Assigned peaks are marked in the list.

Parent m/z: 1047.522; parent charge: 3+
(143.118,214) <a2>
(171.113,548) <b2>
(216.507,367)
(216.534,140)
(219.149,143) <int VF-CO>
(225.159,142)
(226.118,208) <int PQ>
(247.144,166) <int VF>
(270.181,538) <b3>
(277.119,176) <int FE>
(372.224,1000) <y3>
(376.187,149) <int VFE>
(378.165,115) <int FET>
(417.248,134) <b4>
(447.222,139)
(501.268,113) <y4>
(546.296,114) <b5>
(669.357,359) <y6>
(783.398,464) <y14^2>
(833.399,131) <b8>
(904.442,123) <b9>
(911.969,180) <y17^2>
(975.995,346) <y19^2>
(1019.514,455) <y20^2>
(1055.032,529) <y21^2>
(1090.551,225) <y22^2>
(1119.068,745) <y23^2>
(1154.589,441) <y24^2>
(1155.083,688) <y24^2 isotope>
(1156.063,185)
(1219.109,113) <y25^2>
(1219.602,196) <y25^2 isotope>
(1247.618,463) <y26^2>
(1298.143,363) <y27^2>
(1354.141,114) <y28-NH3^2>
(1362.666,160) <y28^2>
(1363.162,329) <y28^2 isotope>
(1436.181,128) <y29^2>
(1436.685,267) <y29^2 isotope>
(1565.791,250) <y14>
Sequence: AVVFETGEAGAASGAGSLPGEVRTQEPAEPQK, probability 99%
Modified residues: none; Calculated mass: 3139.5422 Da; Backbone bonds with an ion: 17 of 31; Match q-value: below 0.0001; Source protein: Microtubule-associated protein 1A (Map1a, Q9QYR6); Position in protein: 1090-1121; Taxon: Mus musculus; Order not fixed by the main ion series: A1-V2, G14-A15, G16-L18, P19-E26, P27-A28, P30-K32

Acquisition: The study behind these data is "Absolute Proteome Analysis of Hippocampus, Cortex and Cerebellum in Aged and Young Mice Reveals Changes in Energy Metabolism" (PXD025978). Species: Mus musculus. The sample: strain: C57BL/10J; extract: SDS lysate, MED FASP LysC and trypsin digest. Cleaved with trypsin. Fragmentation by HCD; spectra measured on Q Exactive HF.